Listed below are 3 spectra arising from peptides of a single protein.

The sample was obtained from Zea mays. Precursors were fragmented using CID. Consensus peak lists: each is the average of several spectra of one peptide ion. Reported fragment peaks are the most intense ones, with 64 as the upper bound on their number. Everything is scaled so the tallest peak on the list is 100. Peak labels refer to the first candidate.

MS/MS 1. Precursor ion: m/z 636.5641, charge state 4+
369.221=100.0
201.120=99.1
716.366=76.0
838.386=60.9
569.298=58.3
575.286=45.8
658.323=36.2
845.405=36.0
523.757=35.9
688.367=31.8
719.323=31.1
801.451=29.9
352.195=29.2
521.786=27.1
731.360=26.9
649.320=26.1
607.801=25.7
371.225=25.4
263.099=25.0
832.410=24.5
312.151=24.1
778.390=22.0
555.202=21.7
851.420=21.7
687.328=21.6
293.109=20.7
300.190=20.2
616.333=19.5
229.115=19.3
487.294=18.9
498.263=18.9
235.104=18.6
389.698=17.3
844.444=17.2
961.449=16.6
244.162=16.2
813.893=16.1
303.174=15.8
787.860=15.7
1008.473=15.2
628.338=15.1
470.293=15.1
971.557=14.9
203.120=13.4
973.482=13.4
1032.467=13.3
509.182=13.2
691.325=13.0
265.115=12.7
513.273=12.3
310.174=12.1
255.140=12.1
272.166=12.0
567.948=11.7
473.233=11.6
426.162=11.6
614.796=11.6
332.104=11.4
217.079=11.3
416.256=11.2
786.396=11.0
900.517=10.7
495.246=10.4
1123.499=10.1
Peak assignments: y(2) = 310.17, b(6)^2 = 389.70, y(3) = 473.23, b(8)^2 = 495.25, b(4) = 513.27, b(9)^2 = 523.76, b(11)^2 = 607.80, y(10)^2 = 614.80, b(12)-18^2 = 649.32, b(12)^2 = 658.32, y(5) = 687.33, b(6) = 778.39, y(6) = 786.40, b(15)^2 = 813.89, y(8) = 1032.47
What it could be:
1) RLNEHQPNGPATPVDMVVDYYK [99%]

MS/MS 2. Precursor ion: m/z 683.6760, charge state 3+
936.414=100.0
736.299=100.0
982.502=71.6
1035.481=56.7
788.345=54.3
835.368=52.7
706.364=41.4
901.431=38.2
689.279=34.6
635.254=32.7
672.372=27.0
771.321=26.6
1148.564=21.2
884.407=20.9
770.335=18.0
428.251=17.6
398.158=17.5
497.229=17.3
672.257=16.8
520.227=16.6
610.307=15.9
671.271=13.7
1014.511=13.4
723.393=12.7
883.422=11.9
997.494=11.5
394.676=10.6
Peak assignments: int. PDAN = 398.16, int. PDANV = 497.23, y(4) = 520.23, int. PDANVL = 610.31, y(5) = 635.25, b(6)-18 = 671.27, b(6)-17 = 672.26, b(6) = 689.28, y(6) = 736.30, b(7)-18 = 770.34, b(7)-17 = 771.32, b(7) = 788.35, y(7) = 835.37, b(8)-18 = 883.42, b(8)-17 = 884.41, b(8) = 901.43, y(8) = 936.41, b(9)-17 = 997.49, b(9) = 1014.51, y(9) = 1035.48, y(10) = 1148.56
What it could be:
1) QYPDANVLLVTVTDEESR [99%]

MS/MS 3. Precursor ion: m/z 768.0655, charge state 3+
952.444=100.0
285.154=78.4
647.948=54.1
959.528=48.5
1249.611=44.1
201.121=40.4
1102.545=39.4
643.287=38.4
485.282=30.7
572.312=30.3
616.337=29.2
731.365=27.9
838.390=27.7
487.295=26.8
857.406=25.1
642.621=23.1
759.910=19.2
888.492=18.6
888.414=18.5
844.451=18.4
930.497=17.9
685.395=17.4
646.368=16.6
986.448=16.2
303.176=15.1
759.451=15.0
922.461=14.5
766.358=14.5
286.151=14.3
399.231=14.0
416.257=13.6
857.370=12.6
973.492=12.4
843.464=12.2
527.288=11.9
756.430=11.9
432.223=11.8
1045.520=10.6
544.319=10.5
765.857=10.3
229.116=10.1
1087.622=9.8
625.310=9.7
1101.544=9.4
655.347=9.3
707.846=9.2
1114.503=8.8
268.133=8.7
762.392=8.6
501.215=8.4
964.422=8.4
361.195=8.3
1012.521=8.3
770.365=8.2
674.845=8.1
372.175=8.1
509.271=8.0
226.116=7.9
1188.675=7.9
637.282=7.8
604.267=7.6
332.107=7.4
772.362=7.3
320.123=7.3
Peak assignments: int. SDE = 332.11, b(3) = 399.23, b(4) = 527.29, y(9)^2 = 544.32, y(5) = 646.37, b(5) = 655.35, b(12)^2 = 707.85, y(6) = 759.45, prec-17^3 = 762.39, b(13)^2 = 772.36, b(7) = 857.41, y(7) = 888.49, y(8) = 959.53, b(8) = 986.45, y(9) = 1087.62, b(9) = 1114.50, y(10) = 1188.68
What it could be:
1) RIEQQSDEQTKAEIMQVLR [99%]

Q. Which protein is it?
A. Polyamine oxidase 1 (MPAO1, O64411).

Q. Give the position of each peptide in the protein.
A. RLNEHQPNGPATPVDMVVDYYK (173-194), QYPDANVLLVTVTDEESR (366-383), RIEQQSDEQTKAEIMQVLR (384-402).

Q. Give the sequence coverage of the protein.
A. The peptides cover 59 of the 500 residues, i.e. 12%.